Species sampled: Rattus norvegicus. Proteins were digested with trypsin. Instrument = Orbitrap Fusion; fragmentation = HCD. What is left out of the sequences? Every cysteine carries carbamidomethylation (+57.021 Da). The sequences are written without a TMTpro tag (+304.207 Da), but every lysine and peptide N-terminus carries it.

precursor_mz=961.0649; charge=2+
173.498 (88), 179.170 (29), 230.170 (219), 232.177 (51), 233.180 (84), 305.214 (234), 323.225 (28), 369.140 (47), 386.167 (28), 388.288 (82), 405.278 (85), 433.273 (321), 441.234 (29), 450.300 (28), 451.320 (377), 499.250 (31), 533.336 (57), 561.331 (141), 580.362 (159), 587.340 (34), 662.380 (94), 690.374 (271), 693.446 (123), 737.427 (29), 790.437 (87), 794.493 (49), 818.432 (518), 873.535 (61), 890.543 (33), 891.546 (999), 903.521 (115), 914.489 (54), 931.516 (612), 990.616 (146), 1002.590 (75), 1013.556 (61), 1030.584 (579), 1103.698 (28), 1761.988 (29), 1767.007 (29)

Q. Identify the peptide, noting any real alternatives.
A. QQEQLVPTLEK - 99%

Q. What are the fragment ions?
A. y5 at 891.546 | b5 at 931.516 | b6 at 1030.584 | b4 at 818.432 | y1 at 451.320 | b1 at 433.273 | b3 at 690.374 | cleaved tag at 305.214 | y2 at 580.362 | y6 at 990.616 | b2 at 561.331 | y3 at 693.446 | a5 at 903.521 | a3 at 662.380 | a4 at 790.437 | a1 at 405.278 | a6 at 1002.590 | b6-NH3 at 1013.556 | y5-H2O at 873.535 | a2 at 533.336 | b5-NH3 at 914.489 | y4 at 794.493 | internal QEQL at 499.250 | internal PTLE at 441.234 | internal QEQ at 386.167 | y7 at 1103.698

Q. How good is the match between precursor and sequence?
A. Computed m/z 961.0661, giving -1.3 ppm error.

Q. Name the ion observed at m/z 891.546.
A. m/z 891.546 is identified as y5, representing the last 5 residues (PTLEK), charge 1+.

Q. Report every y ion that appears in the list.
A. y1, y2, y3, y4, y5, y6 and y7.

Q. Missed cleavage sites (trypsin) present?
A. No, none.